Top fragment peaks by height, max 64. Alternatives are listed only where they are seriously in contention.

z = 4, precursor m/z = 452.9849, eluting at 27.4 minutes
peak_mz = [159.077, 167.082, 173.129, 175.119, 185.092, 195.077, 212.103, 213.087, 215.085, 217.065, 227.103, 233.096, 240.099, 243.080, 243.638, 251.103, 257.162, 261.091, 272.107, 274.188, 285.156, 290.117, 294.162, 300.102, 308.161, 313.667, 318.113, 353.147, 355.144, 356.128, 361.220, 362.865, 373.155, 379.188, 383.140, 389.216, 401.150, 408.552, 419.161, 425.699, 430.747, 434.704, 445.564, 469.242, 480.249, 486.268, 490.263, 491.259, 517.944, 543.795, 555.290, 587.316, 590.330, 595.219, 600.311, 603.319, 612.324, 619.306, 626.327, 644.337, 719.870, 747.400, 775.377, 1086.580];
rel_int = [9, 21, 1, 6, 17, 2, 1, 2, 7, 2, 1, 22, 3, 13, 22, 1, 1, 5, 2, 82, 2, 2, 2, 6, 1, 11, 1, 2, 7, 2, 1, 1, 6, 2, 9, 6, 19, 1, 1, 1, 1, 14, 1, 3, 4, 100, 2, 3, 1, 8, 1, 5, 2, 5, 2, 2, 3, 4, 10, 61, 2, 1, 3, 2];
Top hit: EQLSQHPEIKEEVSR - 0.98
Modifications: none; Molecular formula: C76H125N23O28; Calculated mass: 1807.9064 Da; Intensity explained: 8%; Backbone bonds with an ion: 10 of 14; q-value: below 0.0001; Species: Cricetulus griseus
Marked peaks:
175.119,y1
240.099,b2-H2O
361.220,y3
362.865,y9^3+
408.552,y10^3+
430.747,y7^2+
480.249,y12^3+
490.263,y4
517.944,y13^3+
543.795,y9^2+
603.319,y10-H2O^2+
612.324,y10^2+
619.306,y5
719.870,y12^2+
747.400,y6
1086.580,y9
Another precursor seems to contribute: EMGTPDVR (2+, m/z 452.71): b2 261.091, y2 274.188, b3 318.113, y3 389.216, b4 419.161, y4 486.268, y5 587.316, y6 644.337, y7 775.377

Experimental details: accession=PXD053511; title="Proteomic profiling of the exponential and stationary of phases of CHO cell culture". Species of origin: Cricetulus griseus. Conditions of this sample: strain: CHO-K1GS (non-antibody producing); material: cell pellet; medium: CD FortiCHO with 4 mM L-glutamine; treatment: cycloheximide before harvest; dose: 100 µg/ml for 5 min; time: 96 h (exponential phase). Protein digestion was performed with trypsin. Fragment spectra were generated by HCD and measured on Orbitrap Eclipse.